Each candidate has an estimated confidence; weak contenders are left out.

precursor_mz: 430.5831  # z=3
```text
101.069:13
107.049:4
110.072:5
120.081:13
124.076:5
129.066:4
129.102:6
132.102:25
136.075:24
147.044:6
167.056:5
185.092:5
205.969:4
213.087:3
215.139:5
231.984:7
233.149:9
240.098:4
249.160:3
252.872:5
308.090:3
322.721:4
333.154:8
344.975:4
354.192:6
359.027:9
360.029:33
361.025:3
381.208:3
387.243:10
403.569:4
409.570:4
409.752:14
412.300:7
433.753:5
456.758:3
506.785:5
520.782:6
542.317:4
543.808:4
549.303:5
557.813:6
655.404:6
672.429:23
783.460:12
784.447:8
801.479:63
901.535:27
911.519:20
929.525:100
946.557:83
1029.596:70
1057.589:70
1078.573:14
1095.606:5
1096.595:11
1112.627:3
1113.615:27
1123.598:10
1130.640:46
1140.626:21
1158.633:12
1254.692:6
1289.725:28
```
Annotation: b7 = 929.525 | b8 = 1057.589 | a8 = 1029.596 | b6 = 801.479 | a9 = 1130.640 | prec = 1289.725 | a7 = 901.535 | y1 = 132.102 | b5 = 672.429 | b9-H2O = 1140.626 | b7-H2O = 911.519 | b2-NH3^2+ = 120.081 | immonium Q = 101.069 | b9 = 1158.633 | b6-H2O = 783.460 | y2 = 233.149 | b6-NH3 = 784.447 | b8-NH3^2+ = 520.782 | b5-NH3 = 655.404 | y2-H2O = 215.139 | b4-NH3 = 542.317 | b7-NH3^2+ = 456.758
ID: RVRFLEQQTL
Assignment confidence: 0.99
Modified residues: none; Chemical formula: C57H96N18O16; Theoretical neutral mass: 1288.7252 Da; Error: +1.8 ppm; Explained intensity: 60%; Bonds covered: 5 of 9; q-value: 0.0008; Species: Homo sapiens

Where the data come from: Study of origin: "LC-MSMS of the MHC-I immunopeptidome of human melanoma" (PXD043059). Organism of origin: Homo sapiens. Sample details: extract: MHC class I immunoprecipitated peptides. No protease was added before measurement. MS/MS acquired on orbitrap.